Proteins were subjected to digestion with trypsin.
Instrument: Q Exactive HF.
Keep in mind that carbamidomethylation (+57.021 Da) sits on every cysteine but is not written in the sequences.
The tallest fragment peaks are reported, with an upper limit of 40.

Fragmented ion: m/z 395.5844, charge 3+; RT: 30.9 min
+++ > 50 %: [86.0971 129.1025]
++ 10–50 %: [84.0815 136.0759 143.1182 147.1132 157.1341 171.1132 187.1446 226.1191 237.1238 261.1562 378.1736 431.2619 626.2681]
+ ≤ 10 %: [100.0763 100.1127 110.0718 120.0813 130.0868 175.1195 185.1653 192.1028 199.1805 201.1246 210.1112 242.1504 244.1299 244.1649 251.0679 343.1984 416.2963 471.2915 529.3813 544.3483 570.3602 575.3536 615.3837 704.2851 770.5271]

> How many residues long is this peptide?
It has 12 residues.

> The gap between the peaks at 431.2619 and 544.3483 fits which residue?
Difference 113.0864, in line with leucine or isoleucine (L/I) (residue mass 113.0841).

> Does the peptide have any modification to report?
No, none to report.

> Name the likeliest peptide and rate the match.
AVKTGIAIGLNK 99%

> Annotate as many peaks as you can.
147.1132,y1+ +K
261.1562,y2+ +N
431.2619,y4+ +GL
544.3483,y5+ +I
615.3837,y6+ +A
171.1132,b2+ +AV
570.3602,b6+
129.1025,y1-H2O+
130.0868,y1-NH3+
244.1299,y2-NH3+
143.1182,a2+
242.1504,internal-GIA
343.1984,internal-TGIA
84.0815,immonium K-NH3
86.0971,immonium L/I

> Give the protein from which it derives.
Large ribosomal subunit protein eL36B (RPL36B, O14455), residues 2 to 13.

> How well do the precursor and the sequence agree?
With a calculated m/z of 395.5836, the error comes to +2.1 ppm.